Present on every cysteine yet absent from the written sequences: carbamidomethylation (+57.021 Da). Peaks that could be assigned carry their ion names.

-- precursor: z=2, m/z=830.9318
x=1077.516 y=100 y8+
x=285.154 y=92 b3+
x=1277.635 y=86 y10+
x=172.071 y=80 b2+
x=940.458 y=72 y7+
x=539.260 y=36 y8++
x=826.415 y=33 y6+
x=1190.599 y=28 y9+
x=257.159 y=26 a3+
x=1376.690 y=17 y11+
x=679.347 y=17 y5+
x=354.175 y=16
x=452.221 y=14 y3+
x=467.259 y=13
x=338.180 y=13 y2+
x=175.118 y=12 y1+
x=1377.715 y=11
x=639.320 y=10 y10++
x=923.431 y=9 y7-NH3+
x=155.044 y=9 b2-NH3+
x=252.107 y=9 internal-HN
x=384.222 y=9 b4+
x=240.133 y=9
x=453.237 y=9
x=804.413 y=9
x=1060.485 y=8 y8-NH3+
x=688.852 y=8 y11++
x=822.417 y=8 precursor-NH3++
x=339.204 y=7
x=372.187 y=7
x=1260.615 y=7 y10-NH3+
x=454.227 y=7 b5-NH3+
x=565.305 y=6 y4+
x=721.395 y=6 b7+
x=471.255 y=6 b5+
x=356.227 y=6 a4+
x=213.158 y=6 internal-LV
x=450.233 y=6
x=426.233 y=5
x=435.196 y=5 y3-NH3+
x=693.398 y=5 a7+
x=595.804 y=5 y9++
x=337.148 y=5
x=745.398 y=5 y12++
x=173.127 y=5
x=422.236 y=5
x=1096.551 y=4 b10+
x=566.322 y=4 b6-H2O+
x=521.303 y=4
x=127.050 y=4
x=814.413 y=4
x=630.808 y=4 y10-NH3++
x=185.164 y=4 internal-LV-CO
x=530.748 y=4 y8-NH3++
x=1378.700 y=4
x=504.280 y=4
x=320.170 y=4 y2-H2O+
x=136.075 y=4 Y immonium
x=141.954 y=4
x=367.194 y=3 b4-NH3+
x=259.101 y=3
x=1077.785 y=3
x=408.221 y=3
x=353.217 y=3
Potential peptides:
- GNLVSIHNFNINYR - high
Modified residues: none
Error: +0.5 ppm
Intensity explained: 85%
Cleavages seen: 12 of 13
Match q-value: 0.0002
Protein: Bone marrow proteoglycan (PRG2, P13727)
Organism: Homo sapiens
Observed mass: 1659.849 Da
Residues whose order the peaks leave open: G1-N2

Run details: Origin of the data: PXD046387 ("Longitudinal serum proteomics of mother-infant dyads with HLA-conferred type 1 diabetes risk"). The material is from Homo sapiens. Serum diluted in 8 M urea, reduced (DTT), alkylated (IAA), trypsin digested, SepPak desalted; 500 ng on EASY-nLC 1200 with 40 cm C18 column, Q Exactive HF, data-dependent top-15 HCD. Experimental condition: material: serum; clinical group: HLA-conferred type 1 diabetes risk; time: time of delivery. Peptides were generated by digestion with trypsin. For these measurements the instrument was Q Exactive HF and fragmentation was done by HCD.